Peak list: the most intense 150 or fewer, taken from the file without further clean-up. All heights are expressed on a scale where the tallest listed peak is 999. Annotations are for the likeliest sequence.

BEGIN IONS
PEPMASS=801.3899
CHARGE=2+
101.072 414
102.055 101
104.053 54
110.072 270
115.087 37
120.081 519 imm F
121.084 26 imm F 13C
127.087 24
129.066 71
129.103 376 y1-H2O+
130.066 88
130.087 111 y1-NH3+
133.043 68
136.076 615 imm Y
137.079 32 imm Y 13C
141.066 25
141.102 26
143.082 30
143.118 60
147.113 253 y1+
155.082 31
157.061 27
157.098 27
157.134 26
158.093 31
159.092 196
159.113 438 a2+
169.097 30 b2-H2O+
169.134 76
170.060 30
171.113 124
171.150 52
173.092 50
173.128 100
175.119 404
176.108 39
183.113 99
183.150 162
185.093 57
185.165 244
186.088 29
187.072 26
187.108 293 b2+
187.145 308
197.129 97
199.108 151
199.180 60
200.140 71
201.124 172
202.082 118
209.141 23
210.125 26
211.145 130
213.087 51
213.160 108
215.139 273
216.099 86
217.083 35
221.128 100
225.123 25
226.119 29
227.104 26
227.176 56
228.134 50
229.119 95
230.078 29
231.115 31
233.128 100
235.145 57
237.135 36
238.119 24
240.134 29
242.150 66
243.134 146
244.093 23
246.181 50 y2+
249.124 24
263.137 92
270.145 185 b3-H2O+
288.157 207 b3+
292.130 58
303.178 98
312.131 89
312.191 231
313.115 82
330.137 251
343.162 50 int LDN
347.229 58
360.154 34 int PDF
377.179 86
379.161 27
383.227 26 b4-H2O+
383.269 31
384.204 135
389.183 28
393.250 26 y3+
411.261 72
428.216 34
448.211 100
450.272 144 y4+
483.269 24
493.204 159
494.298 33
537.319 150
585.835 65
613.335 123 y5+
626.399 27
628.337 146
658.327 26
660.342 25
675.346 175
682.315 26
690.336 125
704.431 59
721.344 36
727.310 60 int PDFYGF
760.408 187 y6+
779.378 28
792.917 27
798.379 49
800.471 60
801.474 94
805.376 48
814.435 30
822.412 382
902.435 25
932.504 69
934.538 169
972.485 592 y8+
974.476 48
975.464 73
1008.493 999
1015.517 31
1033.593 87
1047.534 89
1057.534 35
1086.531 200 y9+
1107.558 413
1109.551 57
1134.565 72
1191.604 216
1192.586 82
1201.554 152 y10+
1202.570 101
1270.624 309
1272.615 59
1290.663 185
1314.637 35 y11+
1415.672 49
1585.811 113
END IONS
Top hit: SVTLDNPDFYGFVK [good]
Modified residues: none
Formula: C75H108N16O23
Calculated mass: 1600.7773 Da
Error: -7.5 ppm
Share of listed intensity explained: 28%
Backbone bonds with an ion: 11 of 13
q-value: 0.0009
Organism: Trypanosoma brucei

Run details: Taxonomy: Trypanosoma brucei. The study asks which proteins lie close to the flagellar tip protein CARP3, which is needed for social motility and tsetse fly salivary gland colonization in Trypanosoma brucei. Experimental condition: material: cells; time: bloodstream form. Proteins were digested with trypsin. The experiment used Q Exactive as its mass spectrometer. The peak lists were processed by MaxQuant, which moves fragments of known charge to their 1+ m/z.